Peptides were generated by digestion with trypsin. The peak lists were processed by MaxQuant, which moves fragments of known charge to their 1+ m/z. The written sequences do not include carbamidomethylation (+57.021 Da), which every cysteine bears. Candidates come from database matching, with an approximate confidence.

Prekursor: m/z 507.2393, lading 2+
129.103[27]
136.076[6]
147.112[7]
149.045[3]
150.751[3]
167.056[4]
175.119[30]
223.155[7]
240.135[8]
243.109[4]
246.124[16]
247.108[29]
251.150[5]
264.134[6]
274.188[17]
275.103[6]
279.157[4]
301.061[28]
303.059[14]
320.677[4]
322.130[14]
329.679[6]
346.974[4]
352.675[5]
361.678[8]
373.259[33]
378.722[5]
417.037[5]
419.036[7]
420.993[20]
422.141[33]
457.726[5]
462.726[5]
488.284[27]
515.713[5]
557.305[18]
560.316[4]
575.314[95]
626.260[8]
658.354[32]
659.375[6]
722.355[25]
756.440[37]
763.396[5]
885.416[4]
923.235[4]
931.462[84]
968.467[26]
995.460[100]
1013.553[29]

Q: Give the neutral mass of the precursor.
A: A neutral mass of 1012.464 Da follows from (m/z − 1.00728) × 2.

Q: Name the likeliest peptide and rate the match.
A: QYM[Oxidation]SDVVR (0.99)

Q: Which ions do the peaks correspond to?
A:
136.076  immonium Y
175.119  y1
264.134  a2
274.188  y2
275.103  b2-NH3
279.157  y5-H2O^2
329.679  y6-CH4SO^2
352.675  y6-H2O^2
361.678  y6^2
373.259  y3
422.141  b3-NH3
488.284  y4
557.305  y5-H2O
575.314  y5
658.354  y6-CH4SO
722.355  y6
885.416  y7

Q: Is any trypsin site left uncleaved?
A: Missed cleavages: none.

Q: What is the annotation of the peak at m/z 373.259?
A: The annotation at m/z 373.259 is y3, which stands for the last 3 residues (VVR), charge 1+.